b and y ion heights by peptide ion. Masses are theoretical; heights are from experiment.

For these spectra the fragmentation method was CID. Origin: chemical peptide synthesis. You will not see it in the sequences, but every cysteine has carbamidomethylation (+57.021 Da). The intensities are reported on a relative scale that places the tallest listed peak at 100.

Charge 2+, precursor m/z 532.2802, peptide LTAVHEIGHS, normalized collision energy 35
215.14 : 6 = b2+
243.11 : 4 = y2+
271.63 : 2 = y5++
286.18 : 5 = b3+
300.13 : 9 = y3+
326.18 : 3 = b6++
340.16 : 18 = y6++
382.72 : 4 = b7++
385.24 : 9 = b4+
389.70 : 6 = y7++
413.21 : 13 = y4+
425.21 : 60 = y8++
475.74 : 24 = y9++
479.76 : 100 = b9++
522.30 : 9 = b5+
542.26 : 11 = y5+
651.35 : 13 = b6+
679.32 : 62 = y6+
764.43 : 14 = b7+
778.38 : 14 = y7+
821.45 : 14 = b8+
849.42 : 26 = y8+
950.47 : 3 = y9+

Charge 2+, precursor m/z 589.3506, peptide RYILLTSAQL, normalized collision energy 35
260.16 : 19 = y2+
320.17 : 1 = b2+
331.20 : 6 = y3+
380.74 : 1 = b6++
418.23 : 23 = y4+
424.26 : 4 = b7++
433.26 : 16 = b3+
459.77 : 26 = b8++
519.28 : 56 = y5+
523.80 : 100 = b9++
546.34 : 22 = b4+
632.36 : 14 = y6+
659.42 : 95 = b5+
745.45 : 9 = y7+
760.47 : 62 = b6+
847.50 : 24 = b7+
858.53 : 1 = y8+
918.54 : 48 = b8+
1046.60 : 12 = b9+

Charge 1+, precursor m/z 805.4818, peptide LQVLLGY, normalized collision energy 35
242.15 : 4 = b2+
341.22 : 18 = b3+
352.19 : 3 = y3+
454.30 : 40 = b4+
465.27 : 12 = y4+
564.34 : 16 = y5+
567.39 : 100 = b5+
624.41 : 65 = b6+
692.40 : 1 = y6+

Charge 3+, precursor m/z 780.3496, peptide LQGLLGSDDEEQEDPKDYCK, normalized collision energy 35
242.15 : 4 = b2+
299.17 : 5 = b3+
357.17 : 2 = y5++
405.69 : 8 = y6++
412.26 : 4 = b4+
470.21 : 3 = y3+
525.34 : 5 = b5+
582.36 : 1 = b6+
585.23 : 1 = y4+
720.80 : 3 = y11++
810.38 : 11 = y6+
835.83 : 5 = y13++
879.34 : 13 = y14++
899.45 : 4 = b9+
907.85 : 76 = y15++
925.41 : 1 = y7+
935.42 : 3 = b17++
964.40 : 52 = y16++
1020.94 : 5 = y17++
1049.45 : 100 = y18++
1096.97 : 1 = b19++
1529.66 : 2 = b14+

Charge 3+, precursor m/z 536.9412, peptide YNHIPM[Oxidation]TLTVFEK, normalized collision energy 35
261.65 : 6 = y4++
276.16 : 2 = y2+
278.11 : 17 = b2+
312.17 : 1 = y5++
313.16 : 2 = b5++
368.72 : 4 = y6++
386.68 : 13 = b6++
415.17 : 9 = b3+
419.24 : 2 = y7++
423.22 : 15 = y3+
437.20 : 20 = b7++
492.76 : 2 = y8++
493.74 : 40 = b8++
522.29 : 20 = y4+
528.26 : 30 = b4+
544.27 : 1 = b9++
593.80 : 2 = b10++
597.83 : 2 = y10++
623.34 : 100 = y5+
625.31 : 7 = b5+
666.36 : 3 = y11++
667.33 : 1 = b11++
723.38 : 7 = y12++
731.86 : 2 = b12++
736.42 : 17 = y6+
772.34 : 4 = b6+
837.47 : 19 = y7+
873.39 : 8 = b7+
986.48 : 1 = b8+

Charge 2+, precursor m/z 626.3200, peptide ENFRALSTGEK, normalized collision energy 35
244.09 : 5 = b2+
276.16 : 10 = y2+
333.18 : 7 = y3+
409.71 : 2 = b7++
434.22 : 12 = y4+
488.75 : 5 = b9++
504.78 : 10 = y9++
521.26 : 22 = y5+
547.26 : 10 = b4+
553.27 : 12 = b10++
561.80 : 61 = y10++
618.30 : 100 = b5+
634.34 : 2 = y6+
705.38 : 10 = y7+
731.38 : 22 = b6+
818.42 : 12 = b7+
861.48 : 5 = y8+
919.46 : 7 = b8+
976.48 : 27 = b9+
1008.55 : 5 = y9+
1105.53 : 61 = b10+
1122.59 : 24 = y10+

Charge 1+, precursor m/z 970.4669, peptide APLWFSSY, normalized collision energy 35
356.15 : 3 = y3+
468.26 : 39 = b4+
503.21 : 4 = y4+
615.33 : 100 = b5+
689.29 : 40 = y5+
702.36 : 28 = b6+
789.39 : 31 = b7+
802.38 : 9 = y6+
899.43 : 17 = y7+

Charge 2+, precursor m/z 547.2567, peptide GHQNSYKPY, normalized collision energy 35
195.09 : 17 = b2+
279.13 : 100 = y2+
323.15 : 7 = b3+
407.23 : 9 = y3+
408.19 : 2 = b7++
437.19 : 5 = b4+
450.22 : 2 = y7++
456.72 : 22 = b8++
518.75 : 7 = y8++
524.22 : 23 = b5+
570.29 : 4 = y4+
657.32 : 7 = y5+
687.28 : 29 = b6+
771.37 : 18 = y6+
815.38 : 89 = b7+
899.43 : 24 = y7+

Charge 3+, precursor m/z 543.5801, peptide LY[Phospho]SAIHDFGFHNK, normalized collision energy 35
199.61 : 4 = y3++
261.16 : 28 = y2+
273.15 : 3 = y4++
301.66 : 6 = y5++
357.12 : 51 = b2+
375.19 : 23 = y6++
383.17 : 37 = b6++
398.21 : 15 = y3+
432.70 : 14 = y7++
440.68 : 87 = b7++
444.15 : 26 = b3+
501.23 : 42 = y8++
514.22 : 12 = b8++
515.19 : 100 = b4+
557.78 : 12 = y9++
593.29 : 14 = y10++
602.30 : 42 = y5+
616.26 : 4 = b10++
628.27 : 37 = b5+
636.81 : 77 = y11++
684.79 : 45 = b11++
741.81 : 39 = b12++
749.37 : 47 = y6+
758.32 : 55 = y12++
765.33 : 10 = b6+
864.40 : 33 = y7+
880.36 : 15 = b7+
1001.46 : 2 = y8+
1027.43 : 2 = b8+
1084.45 : 3 = b9+
1231.52 : 7 = b10+

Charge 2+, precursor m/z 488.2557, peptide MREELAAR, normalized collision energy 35
175.12 : 44 = y1+
246.16 : 12 = y2+
273.62 : 2 = b4++
280.16 : 3 = y5++
288.15 : 24 = b2+
317.19 : 14 = y3+
330.16 : 3 = b5++
344.68 : 2 = y6++
365.68 : 4 = b6++
401.20 : 8 = b7++
417.19 : 17 = b3+
422.74 : 22 = y7++
430.28 : 74 = y4+
546.23 : 47 = b4+
559.32 : 36 = y5+
659.32 : 24 = b5+
688.36 : 100 = y6+
730.36 : 52 = b6+
801.39 : 92 = b7+
844.46 : 1 = y7+

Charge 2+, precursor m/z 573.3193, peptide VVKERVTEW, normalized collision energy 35
199.14 : 7 = b2+
205.10 : 10 = y1+
327.24 : 2 = b3+
334.14 : 4 = y2+
345.68 : 1 = y5++
406.75 : 2 = b7++
435.19 : 5 = y3+
456.28 : 11 = b4+
471.27 : 47 = b8++
474.25 : 100 = y7++
523.79 : 27 = y8++
534.26 : 3 = y4+
612.38 : 5 = b5+
690.36 : 15 = y5+
711.45 : 12 = b6+
812.50 : 15 = b7+
819.40 : 35 = y6+
941.54 : 22 = b8+
947.49 : 47 = y7+
1046.56 : 2 = y8+

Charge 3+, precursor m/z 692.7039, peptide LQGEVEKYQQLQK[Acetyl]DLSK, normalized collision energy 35
242.15 : 5 = b2+
428.21 : 1 = b4+
462.26 : 1 = y4+
527.28 : 1 = b5+
602.30 : 2 = b10++
632.36 : 3 = y5+
656.33 : 1 = b6+
658.85 : 3 = b11++
710.89 : 2 = y11++
722.88 : 1 = b12++
760.42 : 6 = y6+
775.41 : 8 = y12++
807.93 : 2 = b13++
824.95 : 12 = y13++
865.44 : 2 = b14++
873.50 : 3 = y7+
889.47 : 3 = y14++
917.98 : 100 = y15++
921.98 : 2 = b15++
965.50 : 2 = b16++
982.01 : 2 = y16++
1001.56 : 2 = y8+

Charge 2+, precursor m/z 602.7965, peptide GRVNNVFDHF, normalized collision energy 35
214.13 : 1 = b2+
303.15 : 25 = y2+
418.17 : 9 = y3+
427.24 : 2 = b4+
520.26 : 100 = b9++
541.28 : 6 = b5+
565.24 : 11 = y4+
574.29 : 2 = y9++
640.35 : 18 = b6+
664.31 : 2 = y5+
778.35 : 1 = y6+
787.42 : 24 = b7+
892.39 : 2 = y7+
902.45 : 80 = b8+
991.46 : 3 = y8+
1039.51 : 4 = b9+